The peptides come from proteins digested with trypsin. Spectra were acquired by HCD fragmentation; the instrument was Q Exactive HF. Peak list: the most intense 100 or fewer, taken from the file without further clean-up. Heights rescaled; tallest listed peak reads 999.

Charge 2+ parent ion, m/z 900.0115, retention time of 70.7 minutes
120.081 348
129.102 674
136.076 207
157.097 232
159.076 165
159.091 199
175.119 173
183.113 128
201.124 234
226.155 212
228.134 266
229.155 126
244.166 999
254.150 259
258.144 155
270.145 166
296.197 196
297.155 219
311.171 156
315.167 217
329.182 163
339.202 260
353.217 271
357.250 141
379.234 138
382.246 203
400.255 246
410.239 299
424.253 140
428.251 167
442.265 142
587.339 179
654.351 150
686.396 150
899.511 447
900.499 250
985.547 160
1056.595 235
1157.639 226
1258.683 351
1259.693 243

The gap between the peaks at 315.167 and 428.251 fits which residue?
Delta = 113.084; match: leucine or isoleucine (L/I) (residue mass 113.084).

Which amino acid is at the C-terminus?
Lysine (K)

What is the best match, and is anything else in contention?
GVASLLTTAEAVVTEIPK - very strong, 99%

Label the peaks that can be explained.
mz,ion
129.102,a2
157.097,b2
159.076,int. AS
183.113,int. SL-H2O
201.124,int. SL
226.155,y2-H2O
228.134,b3
244.166,y2
258.144,int. VAS
297.155,b4-H2O
315.167,b4
357.250,y3
400.255,a5
410.239,b5-H2O
428.251,b5
587.339,y5
686.396,y6
985.547,y9
1056.595,y10
1157.639,y11
1258.683,y12
1259.693,y12 isotope

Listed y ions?
y2, y3, y5, y6, y9, y10, y11 and y12.

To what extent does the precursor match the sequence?
Referenced to the computed m/z of 900.0117, the error is -0.2 ppm.